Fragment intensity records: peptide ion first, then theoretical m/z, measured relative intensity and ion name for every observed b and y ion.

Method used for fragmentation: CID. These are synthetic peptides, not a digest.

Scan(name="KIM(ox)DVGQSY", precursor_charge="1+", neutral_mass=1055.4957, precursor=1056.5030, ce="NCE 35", mz=[389.222, 397.172, 454.193, 504.249, 553.262, 603.317, 660.339, 668.289, 788.397, 815.324, 875.429, 928.408], h=[129, 16, 43, 738, 115, 813, 232, 87, 999, 225, 909, 169], assignment=["b3", "y3", "y4", "b4", "y5", "b5", "b6", "y6", "b7", "y7", "b8", "y8"])

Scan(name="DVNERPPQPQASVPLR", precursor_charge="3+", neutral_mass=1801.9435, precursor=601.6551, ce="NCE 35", mz=[175.119, 193.132, 215.103, 242.666, 286.182, 288.203, 321.700, 329.146, 356.175, 385.256, 404.701, 434.256, 458.188, 468.730, 484.324, 498.285, 517.257, 546.812, 571.356, 581.286, 595.338, 614.289, 616.805, 642.393, 660.321, 673.389, 709.855, 711.342, 737.910, 758.381, 770.452, 794.931, 808.395, 814.923, 844.466, 867.505, 936.453, 995.563, 1033.506, 1092.616, 1161.565, 1189.669, 1418.702], h=[2, 1, 61, 1, 1, 1, 1, 23, 2, 67, 11, 999, 44, 272, 21, 3, 17, 14, 93, 61, 98, 103, 73, 126, 26, 158, 36, 8, 198, 1, 18, 799, 1, 3, 1, 249, 349, 3, 1, 1, 1, 1, 1], assignment=["y1", "y3++", "b2", "y4++", "y5++", "y2", "y6++", "b3", "b6++", "y3", "b7++", "y8++", "b4", "b8++", "y4", "y9++", "b9++", "y10++", "y5", "b10++", "y11++", "b5", "b11++", "y6", "b12++", "y12++", "b13++", "b6", "y13++", "b14++", "y7", "y14++", "b7", "b15++", "y15++", "y8", "b8", "y9", "b9", "y10", "b10", "y11", "b13"])

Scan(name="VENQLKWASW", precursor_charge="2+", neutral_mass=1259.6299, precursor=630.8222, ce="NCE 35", mz=[205.097, 229.118, 292.129, 339.174, 343.161, 363.166, 449.743, 471.220, 485.261, 516.767, 528.777, 549.246, 581.288, 584.304, 677.341, 712.399, 790.425, 898.478, 918.483, 969.515, 1032.526, 1056.547, 1161.569], h=[286, 92, 619, 4, 43, 62, 11, 136, 49, 252, 83, 370, 60, 560, 650, 207, 321, 177, 80, 999, 291, 730, 14], assignment=["y1", "b2", "y2", "y5++", "b3", "y3", "b7++", "b4", "b8++", "y8++", "b9++", "y4", "y9++", "b5", "y5", "b6", "y6", "b7", "y7", "b8", "y8", "b9", "y9"])